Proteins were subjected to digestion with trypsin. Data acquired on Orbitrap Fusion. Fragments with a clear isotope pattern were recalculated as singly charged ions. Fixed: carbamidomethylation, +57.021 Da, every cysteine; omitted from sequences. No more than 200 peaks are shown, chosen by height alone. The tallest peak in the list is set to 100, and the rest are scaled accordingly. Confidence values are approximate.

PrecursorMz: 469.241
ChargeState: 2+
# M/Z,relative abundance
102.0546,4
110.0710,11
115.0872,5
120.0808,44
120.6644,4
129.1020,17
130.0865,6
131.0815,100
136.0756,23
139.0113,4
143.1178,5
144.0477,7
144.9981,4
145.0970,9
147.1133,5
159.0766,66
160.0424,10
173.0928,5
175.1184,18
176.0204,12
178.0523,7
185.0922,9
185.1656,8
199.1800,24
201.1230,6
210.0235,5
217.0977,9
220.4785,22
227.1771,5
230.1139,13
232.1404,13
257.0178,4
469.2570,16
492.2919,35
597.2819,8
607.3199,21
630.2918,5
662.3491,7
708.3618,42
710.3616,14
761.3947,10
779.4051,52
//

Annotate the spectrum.
y1 +R	175.1184
y2 +G	232.1404
y4 +FL	492.2919
y5 +D	607.3199
y6 +T	708.3618
y7 +A	779.4051
b2 +SA	159.0766
b3 +A	230.1139
y7-H2O	761.3947
a2	131.0815
internal-AT-CO	145.0970
internal-AT	173.0928
imm(F)	120.0808

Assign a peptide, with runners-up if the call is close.
SAATDFLGR
Confidence in the match: secure, 99%